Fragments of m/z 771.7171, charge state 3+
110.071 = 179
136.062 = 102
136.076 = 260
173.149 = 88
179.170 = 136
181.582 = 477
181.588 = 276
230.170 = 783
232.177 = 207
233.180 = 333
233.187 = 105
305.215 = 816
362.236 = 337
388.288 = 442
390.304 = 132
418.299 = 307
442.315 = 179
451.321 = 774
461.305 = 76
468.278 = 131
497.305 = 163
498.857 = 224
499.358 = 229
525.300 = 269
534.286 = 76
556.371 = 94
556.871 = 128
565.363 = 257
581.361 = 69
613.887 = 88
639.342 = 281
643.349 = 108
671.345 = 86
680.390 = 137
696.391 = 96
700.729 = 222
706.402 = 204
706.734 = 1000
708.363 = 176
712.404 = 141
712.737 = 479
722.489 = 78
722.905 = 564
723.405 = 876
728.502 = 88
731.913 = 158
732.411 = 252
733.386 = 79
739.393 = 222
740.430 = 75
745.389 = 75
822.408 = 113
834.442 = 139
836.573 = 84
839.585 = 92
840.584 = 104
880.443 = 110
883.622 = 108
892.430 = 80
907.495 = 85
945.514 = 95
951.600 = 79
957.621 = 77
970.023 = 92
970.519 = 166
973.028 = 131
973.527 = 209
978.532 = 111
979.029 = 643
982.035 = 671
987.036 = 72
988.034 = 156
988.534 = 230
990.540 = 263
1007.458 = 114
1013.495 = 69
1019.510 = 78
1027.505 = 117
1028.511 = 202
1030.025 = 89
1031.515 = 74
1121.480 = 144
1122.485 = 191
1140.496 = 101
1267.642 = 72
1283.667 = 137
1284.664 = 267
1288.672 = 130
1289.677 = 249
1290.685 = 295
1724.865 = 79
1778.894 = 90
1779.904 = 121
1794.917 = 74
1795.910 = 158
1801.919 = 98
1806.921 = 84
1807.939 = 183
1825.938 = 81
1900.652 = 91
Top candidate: [TMTpro]-GYNS[Phospho]NS[Phospho]DDIK[TMTpro]K[TMTpro], 0.99
PTMs: a TMTpro tag on the N-terminus, phosphorylation on S4, phosphorylation on S6, a TMTpro tag on K10 and a TMTpro tag on K11
Formula: C75[13C]21H158N18[15N]6O36P2
Matched intensity: 21%
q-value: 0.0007
Species: Plasmodium falciparum
Measured neutral mass: 2312.129 Da
Order not shown by the fragments: S4-S6
Peak annotations:
- 136.076: Y immonium
- 305.215: whole tag
- 362.236: b1
- 442.315: y2^2
- 451.321: y1
- 497.305: a2
- 498.857: y3^2
- 499.358: y3^2 isotope
- 525.300: b2
- 556.371: y4^2
- 556.871: y4^2 isotope
- 613.887: y5^2
- 639.342: b3
- 708.363: b4-H3PO4
- 822.408: b5-H3PO4
- 883.622: y2

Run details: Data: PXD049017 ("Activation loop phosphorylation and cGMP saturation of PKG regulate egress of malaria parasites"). The sample material stems from Plasmodium falciparum 3D7. Sample conditions: strain: 3D7; material: schizonts; treatment: compound 2 for 2 h then washout for 15 min; extract: phosphopeptides (SMOAC TiO2 and Fe-NTA), high pH reversed-phase fraction; tmt mix: PKG-GFP control, pkg T695A and pkg T695E lines (rapamycin treated), 3 biological x 2 technical replicates; fraction: 4. Proteins were subjected to digestion with trypsin. Acquisition: HCD on Orbitrap Eclipse.